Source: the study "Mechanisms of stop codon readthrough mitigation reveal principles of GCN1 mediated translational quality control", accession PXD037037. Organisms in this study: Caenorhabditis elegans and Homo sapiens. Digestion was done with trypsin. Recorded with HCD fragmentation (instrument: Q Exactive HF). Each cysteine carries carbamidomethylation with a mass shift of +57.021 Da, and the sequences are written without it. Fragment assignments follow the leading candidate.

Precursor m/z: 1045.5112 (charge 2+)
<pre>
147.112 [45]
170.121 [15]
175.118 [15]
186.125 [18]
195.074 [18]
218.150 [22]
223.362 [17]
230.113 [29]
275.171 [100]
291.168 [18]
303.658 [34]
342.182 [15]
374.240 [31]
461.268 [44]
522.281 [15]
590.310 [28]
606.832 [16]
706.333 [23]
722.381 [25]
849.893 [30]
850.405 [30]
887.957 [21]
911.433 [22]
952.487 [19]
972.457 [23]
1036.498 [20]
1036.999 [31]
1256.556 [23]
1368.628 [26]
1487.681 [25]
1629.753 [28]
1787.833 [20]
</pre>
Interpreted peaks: 147.11 is y1 +K; 218.15 is y2 +A; 275.17 is y3 +G; 374.24 is y4 +V; 461.27 is y5 +S; 590.31 is y6 +E; 911.43 is y9 +SYA; 1368.63 is y13; 522.28 is b4; 722.38 is b6 +SI; 1629.75 is b14; 972.46 is b18²⁺; 1787.83 is y17-NH3; 706.33 is b12-H2O²⁺; 849.89 is b15-H2O²⁺; 1036.50 is p-H2O²⁺; 1037.00 is p-NH3²⁺
Ranked matches:
1. ERHVSIQEAESYAESVGAK | 99%
Modifications: none; Precursor mass error: +0.1 ppm; Intensity explained: 63%; Cleavages seen: 9 of 18; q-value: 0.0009; Source protein: Ras-related protein Rab-21 (RAB21, Q9UL25); Location: 139-157; Order not shown by the fragments: E1-V4, S5-I6, Q7-E10, S11-A13